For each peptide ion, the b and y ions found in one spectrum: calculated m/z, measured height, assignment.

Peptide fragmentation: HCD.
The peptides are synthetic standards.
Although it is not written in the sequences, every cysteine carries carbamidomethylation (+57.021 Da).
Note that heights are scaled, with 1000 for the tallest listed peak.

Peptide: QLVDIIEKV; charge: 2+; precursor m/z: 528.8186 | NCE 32
118.086,100 = y1
242.150,320 = b2
246.181,1000 = y2
341.218,140 = b3
375.224,520 = y3
408.247,40 = y7(2+)
456.245,70 = b4
470.279,360 = b8(2+)
488.308,660 = y4
569.329,80 = b5
601.392,420 = y5
682.413,30 = b6
716.419,960 = y6
815.487,720 = y7
928.571,100 = y8
939.551,30 = b8

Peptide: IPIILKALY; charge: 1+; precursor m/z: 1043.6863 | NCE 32
211.144,390 = b2
295.165,30 = y2
324.228,1000 = b3
437.312,830 = b4
494.297,160 = y4
550.396,260 = b5
607.381,90 = y5
678.491,200 = b6
749.528,600 = b7
862.612,190 = b8
930.602,20 = y8

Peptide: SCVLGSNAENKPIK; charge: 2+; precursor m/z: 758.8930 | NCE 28
147.113,70 = y1
248.070,600 = b2
260.197,20 = y2
347.138,830 = b3
357.250,280 = y3
460.222,160 = b4
485.345,50 = y4
500.775,10 = y9(2+)
517.244,50 = b5
529.285,80 = y10(2+)
585.828,250 = y11(2+)
599.388,80 = y5
604.276,20 = b6
635.362,280 = y12(2+)
715.377,70 = y13(2+)
718.319,10 = b7
728.430,80 = y6
789.356,40 = b8
799.467,110 = y7
913.510,160 = y8
918.399,20 = b9
1000.542,220 = y9
1032.442,20 = b10
1057.564,1000 = y10
1160.536,50 = b11
1170.648,610 = y11
1269.716,190 = y12
1370.673,50 = b13

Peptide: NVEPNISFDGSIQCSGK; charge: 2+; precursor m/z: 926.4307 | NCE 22
147.113,20 = y1
204.134,10 = y2
214.119,210 = b2
291.166,30 = y3
343.161,210 = b3
451.197,50 = y4
554.257,20 = b5
579.255,60 = y5
667.341,140 = b6
692.340,20 = y6
754.373,30 = b7
755.354,1000 = y14(2+)
779.372,20 = y7
819.875,270 = y15(2+)
836.393,80 = y8
869.409,20 = y16(2+)
901.441,10 = b8
951.420,90 = y9
1016.468,20 = b9
1098.488,90 = y10
1185.521,270 = y11
1273.606,20 = b12
1298.604,30 = y12
1509.700,350 = y14
1638.743,40 = y15
1648.727,10 = b15

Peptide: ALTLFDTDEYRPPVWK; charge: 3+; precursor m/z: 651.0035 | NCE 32
147.113,625 = y1
185.128,1000 = b2
286.176,521 = b3
333.192,708 = y2
537.790,83 = y8(2+)
626.366,438 = y5
645.828,333 = y10(2+)
703.341,438 = y11(2+)
762.403,83 = b7
776.875,979 = y12(2+)
782.467,146 = y6
833.417,271 = y13(2+)
883.941,312 = y14(2+)
945.531,250 = y7
1074.573,208 = y8
1189.600,167 = y9
1290.648,104 = y10
1405.675,167 = y11
1552.743,83 = y12

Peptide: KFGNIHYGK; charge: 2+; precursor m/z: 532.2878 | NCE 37
147.113,1000 = y1
204.134,437 = y2
276.171,94 = b2
333.192,31 = b3
349.193,125 = b6(2+)
367.198,406 = y3
459.235,31 = b8(2+)
468.240,31 = y8(2+)
504.257,406 = y4
560.319,312 = b5
617.341,94 = y5
697.378,219 = b6
731.383,31 = y6
788.405,469 = y7
917.463,125 = b8
935.473,500 = y8

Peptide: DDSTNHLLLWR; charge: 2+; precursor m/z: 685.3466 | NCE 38
175.119,600 = y1
231.061,470 = b2
318.093,110 = b3
361.198,410 = y2
419.141,20 = b4
419.258,230 = y6(2+)
474.282,510 = y3
476.280,50 = y7(2+)
526.804,30 = y8(2+)
533.184,20 = b5
570.320,110 = y9(2+)
587.366,990 = y4
627.833,60 = y10(2+)
670.243,220 = b6
700.450,1000 = y5
783.327,160 = b7
837.509,520 = y6
896.411,90 = b8
951.552,300 = y7
1009.495,40 = b9
1052.600,100 = y8
1139.632,50 = y9

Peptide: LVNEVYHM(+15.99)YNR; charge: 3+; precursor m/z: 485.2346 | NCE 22
213.160,130 = b2
450.195,20 = y6(2+)
499.729,40 = y7(2+)
564.251,40 = y8(2+)
599.261,10 = y4
621.272,1000 = y9(2+)
670.806,190 = y10(2+)
736.320,20 = y5
899.383,20 = y6

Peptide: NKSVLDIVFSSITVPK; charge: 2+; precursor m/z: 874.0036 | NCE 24
147.113,30 = y1
243.145,260 = b2
244.166,1000 = y2
330.177,120 = b3
343.234,90 = y3
429.246,190 = b4
444.282,90 = y4
542.330,180 = b5
557.366,20 = y5
644.398,60 = y6
657.357,160 = b6
702.890,40 = b13(2+)
731.430,130 = y7
752.424,30 = b14(2+)
770.441,210 = b7
816.982,70 = y15(2+)
869.509,220 = b8
878.498,270 = y8
977.567,270 = y9
1016.578,90 = b9
1090.651,140 = y10
1103.609,60 = b10
1190.642,20 = b11
1205.678,230 = y11
1303.726,40 = b12
1318.762,250 = y12
1404.773,60 = b13
1417.830,100 = y13
1503.842,320 = b14
1504.862,530 = y14

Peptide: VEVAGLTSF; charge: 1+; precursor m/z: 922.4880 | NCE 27
166.086,100 = y1
229.118,680 = b2
253.118,320 = y2
328.187,600 = b3
354.166,330 = y3
399.224,390 = b4
456.245,770 = b5
569.329,1000 = b6
595.309,330 = y6
670.377,420 = b7
694.377,230 = y7
757.409,150 = b8

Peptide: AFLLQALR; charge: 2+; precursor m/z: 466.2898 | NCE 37
175.119,370 = y1
219.113,740 = b2
288.203,90 = y2
332.197,90 = b3
359.240,240 = y3
445.281,20 = b4
487.299,650 = y4
600.383,1000 = y5
713.467,900 = y6
860.535,30 = y7

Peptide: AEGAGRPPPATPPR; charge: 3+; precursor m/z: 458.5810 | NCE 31
175.119,40 = y1
201.087,130 = b2
258.108,30 = b3
368.211,30 = y7(2+)
368.690,20 = b8(2+)
369.224,60 = y3
416.737,50 = y8(2+)
470.272,20 = y4
523.299,80 = y10(2+)
541.309,30 = y5
542.268,10 = b6
558.817,60 = y11(2+)
587.328,1000 = y12(2+)
638.362,50 = y6
651.849,80 = y13(2+)
735.415,20 = y7
832.468,120 = y8

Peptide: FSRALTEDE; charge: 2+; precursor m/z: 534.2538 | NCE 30
148.060,750 = y1
235.108,50 = b2
263.087,990 = y2
338.692,60 = b6(2+)
391.209,90 = b3
392.130,40 = y3
403.214,50 = b7(2+)
460.727,190 = b8(2+)
462.246,100 = b4
493.178,50 = y4
575.330,660 = b5
676.378,400 = b6
805.420,1000 = b7
833.400,60 = y7
920.447,960 = b8

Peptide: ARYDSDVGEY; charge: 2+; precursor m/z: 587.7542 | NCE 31
182.081,1000 = y1
228.146,30 = b2
311.124,30 = y2
354.651,30 = b6(2+)
368.145,40 = y3
391.209,10 = b3
404.185,20 = b7(2+)
432.696,20 = b8(2+)
506.236,130 = b4
593.268,40 = b5
708.295,1000 = b6
807.363,350 = b7
864.385,520 = b8
993.427,580 = b9